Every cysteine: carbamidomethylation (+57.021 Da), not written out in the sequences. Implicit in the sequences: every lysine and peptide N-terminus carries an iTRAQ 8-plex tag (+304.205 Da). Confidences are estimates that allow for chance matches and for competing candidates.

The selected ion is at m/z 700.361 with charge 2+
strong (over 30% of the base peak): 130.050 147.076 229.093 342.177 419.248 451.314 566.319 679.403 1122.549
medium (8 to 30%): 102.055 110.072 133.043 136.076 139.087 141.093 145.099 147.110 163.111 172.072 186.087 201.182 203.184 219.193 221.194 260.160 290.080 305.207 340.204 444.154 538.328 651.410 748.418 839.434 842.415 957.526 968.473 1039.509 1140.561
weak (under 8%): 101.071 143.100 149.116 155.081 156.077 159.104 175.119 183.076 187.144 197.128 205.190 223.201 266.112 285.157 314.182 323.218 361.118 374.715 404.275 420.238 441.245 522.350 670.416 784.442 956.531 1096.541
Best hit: NFICEATIQ
Probability: 0.99
Modifications: only the fixed ones | Chemical formula: C54[13C]7H98N15[15N]O19S | Cleavages seen: 8 of 8 | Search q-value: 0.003 | Specificity: one end was not made by the enzyme
Annotated peaks:
ion	m/z
Q immonium	101.07
E immonium	102.06
y1-NH3	130.05
C(cam) immonium	133.04
y1	147.08
y2	260.16
internal CE	290.08
internal CEA	361.12
b1	419.25
a2	538.33
b2	566.32
a3	651.41
b3	679.40
b4	839.43
b5	968.47
b6	1039.51
b7-H2O	1122.55
b7	1140.56

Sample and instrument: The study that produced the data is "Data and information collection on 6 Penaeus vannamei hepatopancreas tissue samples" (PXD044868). The biological source of the sample is Penaeus vannamei. Sample conditions: material: hepatopancreas; treatment: white spot syndrome virus infection; time: 12 h post infection. Cleavage enzyme: trypsin. Data were collected on Q Exactive HF.